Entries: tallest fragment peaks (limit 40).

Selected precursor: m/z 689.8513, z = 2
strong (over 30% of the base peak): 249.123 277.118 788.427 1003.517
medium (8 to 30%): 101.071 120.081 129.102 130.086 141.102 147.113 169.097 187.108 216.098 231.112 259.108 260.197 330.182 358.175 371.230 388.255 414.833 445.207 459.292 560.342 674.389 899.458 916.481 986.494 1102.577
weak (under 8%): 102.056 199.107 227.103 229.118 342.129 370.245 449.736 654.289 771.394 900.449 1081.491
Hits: {"EFVSQNNTAQIK": "firm"}
PTMs: none | Formula: C59H95N17O21 | Mass error: -0.6 ppm | Bonds covered: 10 of 11 | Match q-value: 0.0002 | Neutral mass: 1377.688 Da
Interpreted peaks: Imm-Q at 101.07 | a1+ at 102.06 | Imm-F at 120.08 | y1-H2O+ at 129.10 | y1-NH3+ at 130.09 | y1+ at 147.11 | int VS-H2O at 169.10 | int VS at 187.11 | int SQ at 216.10 | a2+ at 249.12 | b2-H2O+ at 259.11 | y2+ at 260.20 | b2+ at 277.12 | b3-H2O+ at 358.18 | y3-H2O+ at 370.25 | y3-NH3+ at 371.23 | y3+ at 388.26 | b4-H2O+ at 445.21 | y8-H2O++ at 449.74 | y4+ at 459.29 | y5+ at 560.34 | y6+ at 674.39 | y7-NH3+ at 771.39 | y7+ at 788.43 | y8-NH3+ at 899.46 | y8+ at 916.48 | y9-NH3+ at 986.49 | y9+ at 1003.52 | y10+ at 1102.58

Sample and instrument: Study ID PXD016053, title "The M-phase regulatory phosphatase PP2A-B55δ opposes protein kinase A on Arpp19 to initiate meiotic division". The sample material stems from Xenopus laevis. Proteins were proteolysed with trypsin. Measured on Q Exactive Plus.